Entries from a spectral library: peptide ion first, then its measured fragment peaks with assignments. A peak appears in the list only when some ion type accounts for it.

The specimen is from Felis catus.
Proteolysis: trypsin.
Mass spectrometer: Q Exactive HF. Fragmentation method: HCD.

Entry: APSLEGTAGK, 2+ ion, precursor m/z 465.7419
70.0660 100 imm(P)
74.0609 13 imm(T)
84.0452 7 imm(E-H2O)
84.0815 22 imm(K-NH3)
86.0972 60 imm(L/I)
129.1026 32 y1-H2O+
130.0865 15 y1-NH3+
141.1024 16 a2+
147.1130 21 y1+
169.0974 15 b2+
186.1237 12 y2-H2O+
204.1343 9 y2+
256.1314 5 b3+
258.1446 6 y3-NH3+
273.1349 13 y6-NH3++
275.1718 8 y3+
430.2292 6 y9++
433.2403 6 y5+
562.2840 6 y6+
675.3664 5 y7+
762.4003 11 y8+
Reliability: 90%

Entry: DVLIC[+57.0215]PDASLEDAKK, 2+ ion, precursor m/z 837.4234
129.1025 16 y1-H2O+
130.0864 3 y1-NH3+
133.0432 12 imm(C(cam))
147.1127 6 y1+
187.1081 40 a2+
199.1804 11 int LI-CO
200.1403 5 int AK
201.1237 3 int SL
213.0876 3 int PD
215.1029 100 b2+
227.1755 6 int LI
246.1278 3 int IC[+57.0215]-CO
274.1231 7 int IC[+57.0215]
275.2088 4 y2+
284.1243 6 int PDA
300.1925 3 a3+
328.1871 79 b3+
346.2454 9 y3+
371.1559 3 int PDAS
373.1175 5 int C[+57.0215]PD
387.2061 4 y7-NH3++
413.2765 2 a4+
441.2704 9 b4+
444.1535 5 int C[+57.0215]PDA
461.2710 8 y4+
537.2802 4 y10++
590.3177 7 y5+
608.2861 3 y11-H2O++
608.7853 4 y11-NH3++
613.2810 5 int PDASLE
617.2906 9 y11++
703.4047 4 y6+
790.4301 6 y7+
861.4695 14 y8+
976.4964 6 y9+
1055.5337 3 y10-H2O+
1073.5498 46 y10+
1215.5724 4 y11-H2O+
1216.5444 5 y11-NH3+
1233.5809 30 y11+
1346.6694 8 y12+
Reliability: 99%

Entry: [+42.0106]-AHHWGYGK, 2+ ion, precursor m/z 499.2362
84.0815 42 imm(K-NH3)
110.0716 100 imm(H)
129.1024 60 y1-H2O+
130.0865 21 y1-NH3+
136.0758 18 imm(Y)
147.1127 22 y1+
159.0917 5 imm(W)
186.1234 10 y2-H2O+
187.1072 4 y2-NH3+
204.1344 31 y2+
223.1190 5 a2+
244.1075 4 int WG
247.1291 4 int HH-CO
251.1138 45 b2+
275.1255 7 int HH
296.1517 8 int HW-CO
316.1404 3 b5++
324.1455 13 int HW
360.1776 10 a3+
367.1986 8 y3+
374.1828 4 y6++
381.1683 4 int HWG
388.1725 19 b3+
424.2180 14 y4+
442.7103 6 y7++
544.2310 3 int HWGY
574.2513 4 b4+
610.2985 11 y5+
631.2729 10 b5+
747.3568 9 y6+
Reliability: 99%

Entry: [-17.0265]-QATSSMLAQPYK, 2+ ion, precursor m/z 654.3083
101.0711 9 imm(Q)
104.0531 20 imm(M)
129.1027 40 y1-H2O+
130.0867 29 y1-NH3+
136.0757 20 imm(Y)
147.1130 50 y1+
155.0818 16 a2+
183.0765 16 b2+
284.1207 35 b3+
310.1775 17 y2+
353.1478 19 b4-H2O+
407.2295 100 y3+
440.1794 23 b5-H2O+
518.2621 17 y4-NH3+
606.3274 17 y5+
719.4076 30 y6+
937.4822 8 y8+
Reliability: 90%

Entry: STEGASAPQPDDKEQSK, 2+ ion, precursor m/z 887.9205
129.1022 87 y1-H2O+
147.1127 15 y1+
171.0768 13 b2-H2O+
189.0864 10 b2+
216.1341 46 y2-H2O+
234.1454 58 y2+
300.1194 8 b3-H2O+
586.2842 100 y10++
619.3392 23 y5+
734.3707 10 y6+
946.4514 61 y8+
1171.5601 56 y10+
1242.5785 8 y11+
1329.6168 10 y12+
Reliability: 99%